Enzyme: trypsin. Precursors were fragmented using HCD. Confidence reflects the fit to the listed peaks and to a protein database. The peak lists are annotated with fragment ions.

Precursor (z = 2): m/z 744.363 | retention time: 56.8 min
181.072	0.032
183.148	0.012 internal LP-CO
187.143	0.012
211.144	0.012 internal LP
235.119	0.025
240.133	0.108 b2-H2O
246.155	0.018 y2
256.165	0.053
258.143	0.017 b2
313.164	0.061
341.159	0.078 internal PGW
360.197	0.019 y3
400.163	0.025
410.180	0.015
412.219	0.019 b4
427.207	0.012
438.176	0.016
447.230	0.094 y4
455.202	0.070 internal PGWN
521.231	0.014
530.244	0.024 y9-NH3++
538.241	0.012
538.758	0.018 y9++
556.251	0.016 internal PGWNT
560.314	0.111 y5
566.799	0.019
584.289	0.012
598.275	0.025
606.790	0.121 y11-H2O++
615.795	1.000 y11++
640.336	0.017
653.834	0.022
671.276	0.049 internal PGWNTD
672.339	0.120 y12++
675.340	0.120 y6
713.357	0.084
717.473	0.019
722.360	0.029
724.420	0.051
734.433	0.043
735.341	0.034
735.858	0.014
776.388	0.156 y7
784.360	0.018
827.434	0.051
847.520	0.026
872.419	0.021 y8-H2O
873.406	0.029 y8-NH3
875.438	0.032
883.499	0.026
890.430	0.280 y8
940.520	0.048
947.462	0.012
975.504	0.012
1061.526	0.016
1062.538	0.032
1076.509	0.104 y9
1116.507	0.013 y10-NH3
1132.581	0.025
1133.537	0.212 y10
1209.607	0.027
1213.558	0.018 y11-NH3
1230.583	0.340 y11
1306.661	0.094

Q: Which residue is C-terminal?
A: R, arginine.

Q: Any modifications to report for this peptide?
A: The answer is yes: carbamylation on the N-terminus.

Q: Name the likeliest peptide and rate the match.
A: [Carbamyl]-TLPGWNTDISNAR (confident)

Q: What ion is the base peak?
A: The peak at m/z 615.795 is the ion y11++, which here means the last 11 residues (PGWNTDISNAR), charge 2+.